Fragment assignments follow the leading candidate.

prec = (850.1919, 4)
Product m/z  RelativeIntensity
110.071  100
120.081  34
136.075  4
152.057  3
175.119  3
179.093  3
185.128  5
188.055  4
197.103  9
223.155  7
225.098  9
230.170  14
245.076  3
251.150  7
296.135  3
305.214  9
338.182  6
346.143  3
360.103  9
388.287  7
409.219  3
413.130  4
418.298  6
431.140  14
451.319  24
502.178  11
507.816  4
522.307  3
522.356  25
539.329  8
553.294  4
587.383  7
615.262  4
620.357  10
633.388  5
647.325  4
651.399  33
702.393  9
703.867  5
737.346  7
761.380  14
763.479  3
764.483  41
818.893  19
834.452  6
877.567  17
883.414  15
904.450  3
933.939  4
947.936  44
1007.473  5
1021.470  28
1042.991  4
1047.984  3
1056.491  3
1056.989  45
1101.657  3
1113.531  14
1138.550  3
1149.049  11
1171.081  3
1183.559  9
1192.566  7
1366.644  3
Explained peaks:
y(1) +K[TMTpro]	451.319
y(2) +A	522.356
y(3) +E	651.399
y(4) +I	764.483
y(5) +L	877.567
y(6)²⁺ +H	507.816
y(7) +S	1101.657
b(1) +[TMTpro]-L	418.298
b(3) +SD	620.357
b(5) +VD	834.452
b(7)²⁺ +RD	553.294
b(9)²⁺ +GM	647.325
b(10)²⁺ +L	703.867
b(11)²⁺ +D	761.380
b(12)²⁺ +D	818.893
b(13)²⁺ +E	883.414
b(14)²⁺ +E	947.936
b(15)²⁺ +F	1021.470
b(16)²⁺ +A	1056.989
b(17)²⁺ +L	1113.531
b(18)²⁺ +A	1149.049
b(19)²⁺ +S	1192.566
y(3)-H2O	633.388
b(16)-H2O²⁺	1047.984
b(19)-H2O²⁺	1183.559
internal AL	185.128
internal SH-CO	197.103
internal HL-CO	223.155
internal SH	225.098
internal DE	245.076
internal HL	251.150
internal ASH	296.135
internal SHL	338.182
internal DDE	360.103
internal LASH	409.219
immonium H	110.071
immonium F	120.081
intact tag	305.214
Call: [TMTpro]-LSDVDRDGMLDDEEFALASHLIEAK[TMTpro] (confident)
Mods: a TMTpro tag on the N-terminus and a TMTpro tag on K25 | Precursor mass error: +0.5 ppm | Matched intensity: 81% | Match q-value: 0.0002 | Protein's organism: Homo sapiens | Observed mass: 3396.738 Da | Order not shown by the fragments: S2-D3, V4-D5, R6-D7, G8-M9

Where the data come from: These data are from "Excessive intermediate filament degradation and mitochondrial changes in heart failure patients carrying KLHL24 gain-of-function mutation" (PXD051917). Organism(s): Homo sapiens. The digestion used trypsin. The instrument in this experiment was Orbitrap Exploris 480; ions were fragmented by HCD.